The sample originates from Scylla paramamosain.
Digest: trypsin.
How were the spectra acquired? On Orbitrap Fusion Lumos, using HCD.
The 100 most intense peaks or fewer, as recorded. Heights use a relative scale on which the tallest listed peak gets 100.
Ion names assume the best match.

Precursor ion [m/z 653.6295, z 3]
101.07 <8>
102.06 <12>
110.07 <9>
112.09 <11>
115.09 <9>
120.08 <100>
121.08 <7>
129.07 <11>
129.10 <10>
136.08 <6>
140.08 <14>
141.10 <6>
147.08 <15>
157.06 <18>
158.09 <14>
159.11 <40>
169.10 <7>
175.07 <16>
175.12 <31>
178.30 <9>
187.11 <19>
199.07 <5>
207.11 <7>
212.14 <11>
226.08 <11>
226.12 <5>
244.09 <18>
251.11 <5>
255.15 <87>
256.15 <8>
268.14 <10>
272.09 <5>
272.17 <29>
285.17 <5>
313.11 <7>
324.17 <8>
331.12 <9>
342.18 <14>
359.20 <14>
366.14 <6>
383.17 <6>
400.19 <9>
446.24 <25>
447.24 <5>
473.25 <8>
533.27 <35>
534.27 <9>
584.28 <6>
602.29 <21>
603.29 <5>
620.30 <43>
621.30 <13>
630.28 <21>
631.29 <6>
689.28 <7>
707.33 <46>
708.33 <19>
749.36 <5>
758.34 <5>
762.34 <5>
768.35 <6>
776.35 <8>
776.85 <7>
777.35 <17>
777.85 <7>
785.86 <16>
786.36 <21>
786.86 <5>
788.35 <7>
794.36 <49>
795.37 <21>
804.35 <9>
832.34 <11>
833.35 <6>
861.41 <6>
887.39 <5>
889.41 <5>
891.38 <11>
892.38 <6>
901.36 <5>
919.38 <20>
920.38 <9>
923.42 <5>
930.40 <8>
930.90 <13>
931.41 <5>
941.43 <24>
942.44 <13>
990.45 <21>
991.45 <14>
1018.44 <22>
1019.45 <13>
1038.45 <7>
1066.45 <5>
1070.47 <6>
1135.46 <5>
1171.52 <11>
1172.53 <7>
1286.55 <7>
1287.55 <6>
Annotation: Imm-Q = 101.07, Imm-E = 102.06, Imm-R-NH3 = 112.09, Imm-F = 120.08, Imm-F M+1 = 121.08, internal-SS-CO = 147.08, internal-SS-H2O = 157.06, y1-NH3 = 158.09, a2 = 159.11, b2-H2O = 169.10, internal-SS = 175.07, y1 = 175.12, b2 = 187.11, internal-DQ = 244.09, y2-NH3 = 255.15, y2-NH3 M+1 = 256.15, y2 = 272.17, internal-QR = 285.17, internal-SDQ-H2O = 313.11, internal-SDQ = 331.12, y3-NH3 = 342.18, y3 = 359.20, internal-DQR = 400.19, y4 = 446.24, y4 M+1 = 447.24, y5 = 533.27, y5 M+1 = 534.27, y6-H2O = 602.29, y6-H2O M+1 = 603.29, y6 = 620.30, y6 M+1 = 621.30, y7 = 707.33, y7 M+1 = 708.33, y8-H2O = 776.35, y14^2+ = 785.86, y14^2+ M+1 = 786.36, y14^2+ M+2 = 786.86, b7 = 788.35, y8 = 794.36, y8 M+1 = 795.37, a8 = 861.41, b8 = 889.41, y9-H2O = 923.42, y17^2+ = 930.40, y17^2+ M+1 = 930.90, y17^2+ M+2 = 931.41, y9 = 941.43, y9 M+1 = 942.44, a9 = 990.45, a9 M+1 = 991.45, b9 = 1018.44, b9 M+1 = 1019.45, y10 = 1070.47, y11 = 1171.52, y11 M+1 = 1172.53, y12 = 1286.55, y12 M+1 = 1287.55
Potential peptides:
1. VSSDQRDTEFSSSSSSPR [firm, 99%]
Elemental formula: C77H123N25O35 | Monoisotopic mass: 1957.8613 Da | Share of listed intensity explained: 75% | Bonds covered: 15 of 17 | From protein: EGF-like domain-containing protein (O3P69_020382, A0AAW0TPR6) | Residues: 356-373 | Organism: Scylla paramamosain | Neutral mass: 1957.867 Da